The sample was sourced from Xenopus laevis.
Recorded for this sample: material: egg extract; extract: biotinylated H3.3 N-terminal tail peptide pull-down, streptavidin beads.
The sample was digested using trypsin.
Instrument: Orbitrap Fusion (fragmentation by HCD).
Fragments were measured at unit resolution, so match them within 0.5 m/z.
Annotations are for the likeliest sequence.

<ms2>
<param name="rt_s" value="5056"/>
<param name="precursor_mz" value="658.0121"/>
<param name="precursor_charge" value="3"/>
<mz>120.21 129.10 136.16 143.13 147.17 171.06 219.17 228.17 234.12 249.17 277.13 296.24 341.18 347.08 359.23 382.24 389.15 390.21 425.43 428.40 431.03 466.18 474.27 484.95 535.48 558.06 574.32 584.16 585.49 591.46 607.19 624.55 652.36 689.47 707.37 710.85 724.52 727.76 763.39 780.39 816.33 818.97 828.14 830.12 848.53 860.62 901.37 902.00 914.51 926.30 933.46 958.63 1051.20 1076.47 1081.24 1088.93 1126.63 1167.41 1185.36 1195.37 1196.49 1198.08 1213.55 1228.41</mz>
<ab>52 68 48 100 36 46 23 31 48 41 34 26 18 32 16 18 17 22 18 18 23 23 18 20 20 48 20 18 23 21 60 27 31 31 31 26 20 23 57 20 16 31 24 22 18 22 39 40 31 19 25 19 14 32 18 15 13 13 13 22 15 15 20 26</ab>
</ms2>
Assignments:
| m/z | ion |
|---|---|
| 120.21 | immonium F |
| 129.10 | y1-H2O+ |
| 143.13 | a2+ |
| 147.17 | y1+ |
| 171.06 | b2+ |
| 234.12 | y2+ |
| 347.08 | y3+ |
| 474.27 | y8++ |
| 574.32 | y5+ |
| 607.19 | y10++ |
| 652.36 | parent-H2O+++ |
| 763.39 | y13++ |
| 828.14 | y14++ |
| 901.37 | y15++ |
| 1076.47 | y9+ |
| 1213.55 | y10+ |
Sequence: GIFELAQHEEMINILSK
Match probability: 99%
Other candidates: none in contention
Molecular formula: C88H142N22O27S | Matched intensity: 38% | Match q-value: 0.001 | Neutral mass: 1971.014 Da